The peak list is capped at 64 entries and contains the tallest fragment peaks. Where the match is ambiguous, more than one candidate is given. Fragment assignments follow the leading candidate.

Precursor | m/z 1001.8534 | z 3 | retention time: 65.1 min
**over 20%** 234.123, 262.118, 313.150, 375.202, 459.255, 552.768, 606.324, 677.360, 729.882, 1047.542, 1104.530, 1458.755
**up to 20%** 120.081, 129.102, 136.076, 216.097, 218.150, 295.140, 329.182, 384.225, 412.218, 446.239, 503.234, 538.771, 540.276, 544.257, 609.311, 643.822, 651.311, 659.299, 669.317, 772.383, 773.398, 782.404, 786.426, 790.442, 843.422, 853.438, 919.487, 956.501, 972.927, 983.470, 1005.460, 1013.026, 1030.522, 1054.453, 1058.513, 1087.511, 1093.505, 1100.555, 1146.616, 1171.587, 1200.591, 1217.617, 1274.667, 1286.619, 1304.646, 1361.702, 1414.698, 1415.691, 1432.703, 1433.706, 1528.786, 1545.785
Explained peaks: immonium F = 120.081, y1-H2O = 129.102, internal SQ = 216.097, y2 = 218.150, a2 = 234.123, b2 = 262.118, internal PSQ-H2O = 295.140, internal PSQ = 313.150, internal ISQ = 329.182, b3 = 375.202, internal PSQV = 412.218, b4 = 446.239, y5 = 459.255, b9^2 = 503.234, internal PSQVQ = 540.276, b10-NH3^2 = 544.257, b10^2 = 552.768, y6 = 606.324, b11^2 = 609.311, b12-H2O^2 = 643.822, internal PSQVQE = 669.317, y7 = 677.360, y14^2 = 729.882, b14^2 = 773.398, y15^2 = 786.426, y8 = 790.442, y9 = 919.487, b9 = 1005.460, y10-NH3 = 1030.522, y10 = 1047.542, b10-NH3 = 1087.511, b10 = 1104.530, y11 = 1146.616, b11-NH3 = 1200.591, b11 = 1217.617, y12 = 1274.667, b12 = 1304.646, y13 = 1361.702, b13-H2O = 1414.698, b13-H2O+i = 1415.691, b13 = 1432.703, b13+i = 1433.706, y14 = 1458.755, b14 = 1545.785
Match: NFLAGSK[Carboxymethyl]DNVISQIPSQVQELAFPGSAK - 70% or something else - 30%

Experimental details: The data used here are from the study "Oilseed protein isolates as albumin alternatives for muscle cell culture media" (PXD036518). Sample details: organism: Glycine max; material: soybean protein isolate; extract: alkaline extraction, acid precipitation, soluble at pH 7.2, ultrafiltration 3 kDa. Proteins were cut into peptides with trypsin. Acquired on Orbitrap Exploris 480 with HCD.